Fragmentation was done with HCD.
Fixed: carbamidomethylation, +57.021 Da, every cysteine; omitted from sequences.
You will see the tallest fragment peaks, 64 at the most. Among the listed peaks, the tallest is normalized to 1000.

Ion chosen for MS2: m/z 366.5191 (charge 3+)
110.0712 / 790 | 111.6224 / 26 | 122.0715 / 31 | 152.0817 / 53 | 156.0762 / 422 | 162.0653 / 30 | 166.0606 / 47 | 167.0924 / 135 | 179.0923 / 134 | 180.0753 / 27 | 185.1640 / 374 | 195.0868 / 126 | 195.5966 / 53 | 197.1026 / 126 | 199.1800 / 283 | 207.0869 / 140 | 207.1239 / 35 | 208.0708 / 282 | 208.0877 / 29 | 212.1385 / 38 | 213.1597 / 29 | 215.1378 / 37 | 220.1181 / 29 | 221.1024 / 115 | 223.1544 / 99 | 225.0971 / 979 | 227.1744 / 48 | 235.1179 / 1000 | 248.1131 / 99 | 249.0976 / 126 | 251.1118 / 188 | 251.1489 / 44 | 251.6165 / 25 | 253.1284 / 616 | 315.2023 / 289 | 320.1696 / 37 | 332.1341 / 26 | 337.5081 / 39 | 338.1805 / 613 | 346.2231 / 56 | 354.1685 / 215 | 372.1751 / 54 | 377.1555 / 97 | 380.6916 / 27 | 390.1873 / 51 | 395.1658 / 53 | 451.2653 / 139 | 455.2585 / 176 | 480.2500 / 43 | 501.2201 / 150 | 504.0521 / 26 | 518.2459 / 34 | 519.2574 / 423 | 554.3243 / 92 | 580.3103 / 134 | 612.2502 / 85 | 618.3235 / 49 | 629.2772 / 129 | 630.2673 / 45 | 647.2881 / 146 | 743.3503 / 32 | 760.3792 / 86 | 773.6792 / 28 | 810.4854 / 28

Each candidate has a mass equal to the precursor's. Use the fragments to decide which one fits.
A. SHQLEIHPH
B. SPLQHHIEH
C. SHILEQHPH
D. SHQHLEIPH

Answer: C
Matches among the b and y ions: 5 for A, 1 for B, 12 for C and 3 for D.

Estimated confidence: high
Peak assignments: 110.07 -> imm(H); 156.08 -> y1; 195.60 -> y3^2; 197.10 -> a2; 199.18 -> internal-IL-CO; 207.09 -> b2-H2O; 208.09 -> b2-H2O iso1; 223.15 -> internal-HI-CO; 225.10 -> b2; 227.17 -> internal-IL; 235.12 -> y2-H2O; 251.11 -> y4-NH3^2; 251.15 -> internal-HI; 253.13 -> y2; 320.17 -> b3-H2O; 337.51 -> y8^3; 338.18 -> b3; 372.18 -> y6-NH3^2; 377.16 -> internal-EQH-H2O; 380.69 -> y6^2; 390.19 -> y3; 395.17 -> internal-EQH; 451.27 -> b4; 501.22 -> y4-NH3; 518.25 -> y4; 580.31 -> b5; 629.28 -> y5-H2O; 630.27 -> y5-NH3; 647.29 -> y5; 743.35 -> y6-NH3; 760.38 -> y6